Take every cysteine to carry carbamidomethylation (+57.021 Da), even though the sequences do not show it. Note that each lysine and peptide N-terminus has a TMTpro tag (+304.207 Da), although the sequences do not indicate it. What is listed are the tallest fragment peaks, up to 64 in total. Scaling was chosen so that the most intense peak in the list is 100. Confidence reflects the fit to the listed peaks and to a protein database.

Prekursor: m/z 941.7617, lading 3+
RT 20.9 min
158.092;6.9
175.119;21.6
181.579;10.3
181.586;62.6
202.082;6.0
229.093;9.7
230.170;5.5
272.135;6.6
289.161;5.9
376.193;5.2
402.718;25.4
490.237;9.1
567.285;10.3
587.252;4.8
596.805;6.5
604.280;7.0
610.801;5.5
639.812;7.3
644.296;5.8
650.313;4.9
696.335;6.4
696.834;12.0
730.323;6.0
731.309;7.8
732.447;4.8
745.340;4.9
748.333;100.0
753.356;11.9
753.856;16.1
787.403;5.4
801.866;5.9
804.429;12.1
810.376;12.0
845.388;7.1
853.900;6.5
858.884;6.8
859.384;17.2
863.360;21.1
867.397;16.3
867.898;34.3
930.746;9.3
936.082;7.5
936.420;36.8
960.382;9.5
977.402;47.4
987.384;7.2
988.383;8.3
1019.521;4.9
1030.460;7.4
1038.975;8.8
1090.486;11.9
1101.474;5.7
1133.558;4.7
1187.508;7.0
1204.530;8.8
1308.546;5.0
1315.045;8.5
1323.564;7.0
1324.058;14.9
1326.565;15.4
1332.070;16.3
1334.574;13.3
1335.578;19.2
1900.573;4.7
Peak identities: 175.119 y1 +R; 289.161 y2 +N; 376.193 y3 +S; 490.237 y4 +N; 604.280 y5 +N; 748.333 y7 +GS; 863.360 y8 +D; 977.402 y9 +N; 1090.486 y10 +I; 1204.530 y11 +N; 804.429 b4; 402.718 b4²⁺; 1019.521 b6 +TN; 1133.558 b7 +N; 567.285 b7²⁺; 610.801 b8²⁺ +S; 696.335 b10²⁺ +GN; 753.356 b11²⁺ +N; 810.376 b12²⁺ +N; 867.397 b13²⁺ +N; 158.092 y1-NH3; 272.135 y2-NH3; 587.252 y5-NH3; 730.323 y7-H2O; 731.309 y7-NH3; 960.382 y9-NH3; 1187.508 y11-NH3; 787.403 b4-NH3; 801.866 b12-NH3²⁺; 858.884 b13-NH3²⁺; 936.082 prec-NH3³⁺; 202.082 int(NS); 229.093 int(NN); 753.856 b11²⁺ iso1
Hits:
1. NRNDTNNSGNNNNINDGSNNSNR: 99%
Modifications: only the fixed ones; Molecular formula: C99[13C]7H172N42[15N]2O47; Monoisotopic mass: 2822.2597 Da; Share of listed intensity explained: 55%; Organism: Plasmodium falciparum; Measured neutral mass: 2822.263 Da; Order not shown by the fragments: N1-D4, T5-N6, G9-N10, G17-S18

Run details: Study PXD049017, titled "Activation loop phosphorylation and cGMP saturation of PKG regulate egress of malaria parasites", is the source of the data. The sample under study is from Plasmodium falciparum 3D7. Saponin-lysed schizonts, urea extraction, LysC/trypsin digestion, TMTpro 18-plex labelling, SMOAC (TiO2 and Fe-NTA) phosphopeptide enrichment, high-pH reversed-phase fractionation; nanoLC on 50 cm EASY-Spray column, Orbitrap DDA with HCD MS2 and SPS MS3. Protease used: trypsin. Run on Orbitrap Eclipse, fragmented with HCD.